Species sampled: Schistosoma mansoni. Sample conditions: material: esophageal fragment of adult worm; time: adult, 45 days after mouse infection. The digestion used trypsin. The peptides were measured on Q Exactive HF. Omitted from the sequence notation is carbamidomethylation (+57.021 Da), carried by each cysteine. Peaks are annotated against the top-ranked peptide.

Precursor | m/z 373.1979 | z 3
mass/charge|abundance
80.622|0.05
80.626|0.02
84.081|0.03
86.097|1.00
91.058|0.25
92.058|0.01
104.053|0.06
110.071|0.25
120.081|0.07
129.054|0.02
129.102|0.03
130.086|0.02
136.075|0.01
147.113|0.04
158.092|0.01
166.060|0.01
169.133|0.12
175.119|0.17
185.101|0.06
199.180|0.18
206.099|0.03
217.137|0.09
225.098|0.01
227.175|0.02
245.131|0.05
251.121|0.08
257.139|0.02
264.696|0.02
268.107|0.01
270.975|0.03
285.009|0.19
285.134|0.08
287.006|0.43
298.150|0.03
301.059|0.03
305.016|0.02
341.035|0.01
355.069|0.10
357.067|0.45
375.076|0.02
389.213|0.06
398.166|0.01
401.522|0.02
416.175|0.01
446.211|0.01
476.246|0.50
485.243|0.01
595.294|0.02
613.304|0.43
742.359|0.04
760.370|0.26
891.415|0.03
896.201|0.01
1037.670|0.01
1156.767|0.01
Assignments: y1+ (175.119), y3+ (389.213), y4+ (476.246), y5+ (613.304), y6+ (760.370), y7+ (891.415), y7++ (446.211), b2+ (227.175), y1-NH3+ (158.092), y5-H2O+ (595.294), y5-H2O++ (298.150), y6-H2O+ (742.359), a2+ (199.180), internal LM-CO (217.137), internal HS (225.098), internal LM (245.131), internal FH-CO (257.139), internal FH (285.134), internal MFH (416.175), imm L/I (86.097), imm M (104.053), imm H (110.071), imm F (120.081)
Proposed peptide: LLMFHSVDR (near certain, 99%)
Formula: C50H80N14O13S
Calculated mass: 1116.5750 Da
Share of listed intensity explained: 61%
Cleavages seen: 6 of 8
From protein: Putative gelsolin (G4VIJ1)
Position in protein: 168-176